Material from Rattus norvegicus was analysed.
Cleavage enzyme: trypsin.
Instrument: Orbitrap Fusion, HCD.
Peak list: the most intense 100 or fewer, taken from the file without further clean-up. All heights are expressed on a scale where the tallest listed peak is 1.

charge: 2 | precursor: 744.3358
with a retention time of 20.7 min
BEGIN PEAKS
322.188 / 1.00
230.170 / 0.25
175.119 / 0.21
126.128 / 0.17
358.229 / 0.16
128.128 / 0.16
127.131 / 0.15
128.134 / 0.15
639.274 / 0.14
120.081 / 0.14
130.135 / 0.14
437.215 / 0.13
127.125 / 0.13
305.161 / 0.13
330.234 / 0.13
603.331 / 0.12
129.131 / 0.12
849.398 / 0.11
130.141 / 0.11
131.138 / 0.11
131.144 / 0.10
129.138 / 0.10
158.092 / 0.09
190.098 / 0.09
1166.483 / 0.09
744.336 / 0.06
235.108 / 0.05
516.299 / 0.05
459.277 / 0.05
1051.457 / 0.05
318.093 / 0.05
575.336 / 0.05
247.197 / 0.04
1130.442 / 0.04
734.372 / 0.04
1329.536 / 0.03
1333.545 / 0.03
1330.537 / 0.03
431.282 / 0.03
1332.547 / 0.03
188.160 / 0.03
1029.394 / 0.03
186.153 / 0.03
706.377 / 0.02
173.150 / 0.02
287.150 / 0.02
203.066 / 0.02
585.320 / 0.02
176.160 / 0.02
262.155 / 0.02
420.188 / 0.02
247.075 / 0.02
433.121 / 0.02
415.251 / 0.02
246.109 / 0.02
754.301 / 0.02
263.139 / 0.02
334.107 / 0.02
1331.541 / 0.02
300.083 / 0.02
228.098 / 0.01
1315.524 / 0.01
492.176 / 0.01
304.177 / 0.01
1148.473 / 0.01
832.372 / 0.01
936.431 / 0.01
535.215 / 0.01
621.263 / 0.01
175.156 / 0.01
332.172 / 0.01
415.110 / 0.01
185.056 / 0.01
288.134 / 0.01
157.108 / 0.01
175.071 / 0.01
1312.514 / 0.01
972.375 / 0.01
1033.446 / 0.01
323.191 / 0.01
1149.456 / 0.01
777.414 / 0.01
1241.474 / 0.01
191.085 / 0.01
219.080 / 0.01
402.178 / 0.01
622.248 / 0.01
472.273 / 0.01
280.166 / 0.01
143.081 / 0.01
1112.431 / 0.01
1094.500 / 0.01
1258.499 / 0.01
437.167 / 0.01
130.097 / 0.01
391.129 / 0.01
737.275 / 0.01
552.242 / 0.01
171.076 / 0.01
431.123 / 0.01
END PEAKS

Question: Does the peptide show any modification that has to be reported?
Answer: Yes, the peptide is modified: a TMT 6/10/11-plex tag on the N-terminus.

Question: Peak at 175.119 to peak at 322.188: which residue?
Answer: The observed gap, 147.069, agrees with the residue mass of phenylalanine (F), 147.068.

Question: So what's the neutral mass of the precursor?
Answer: The neutral mass is 1486.657 Da, from (m/z − 1.00728) × 2.

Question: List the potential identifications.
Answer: (tmt)-QTGSMDSDDFR (confident)

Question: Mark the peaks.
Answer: 120.08 = imm(F), 126.13 = reporter ion, 127.13 = reporter ion, 127.13 = reporter ion, 128.13 = reporter ion, 128.13 = reporter ion, 129.13 = reporter ion, 129.14 = reporter ion, 130.14 = reporter ion, 130.14 = reporter ion, 131.14 = reporter ion, 131.14 = reporter ion, 157.11 = y_1-18, 158.09 = y_1-17, 175.07 = internal DS-28, 175.12 = y_1, 185.06 = internal DS-18, 191.09 = internal SM-28, 203.07 = internal DS, 219.08 = internal SM, 228.10 = internal TGS-18, 230.17 = whole tag, 246.11 = internal TGS, 247.08 = internal MD, 300.08 = internal DSD-18, 304.18 = y_2-18, 305.16 = y_2-17, 318.09 = internal DSD, 322.19 = y_2, 323.19 = y_2+i, 330.23 = a_1, 334.11 = internal SMD, 358.23 = b_1, 391.13 = internal GSMD, 420.19 = y_3-17, 431.28 = a_2, 433.12 = internal DSDD, 437.22 = y_3, 459.28 = b_2, 516.30 = b_3, 535.22 = y_4-17, 552.24 = y_4, 575.34 = a_4, 585.32 = b_4-18, 603.33 = b_4, 621.26 = y_5-18, 622.25 = y_5-17, 639.27 = y_5, 706.38 = a_5, 734.37 = b_5, 737.28 = y_6-17, 744.34 = precursor^2, 754.30 = y_6, 832.37 = b_6-17, 849.40 = b_6, 936.43 = b_7, 972.38 = y_8, 1029.39 = y_9, 1033.45 = b_8-18, 1051.46 = b_8, 1112.43 = y_10-18, 1130.44 = y_10, 1148.47 = b_9-18, 1149.46 = b_9-17, 1166.48 = b_9

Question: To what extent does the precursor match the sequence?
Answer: We calculate m/z 744.3353, so the error is +0.6 ppm.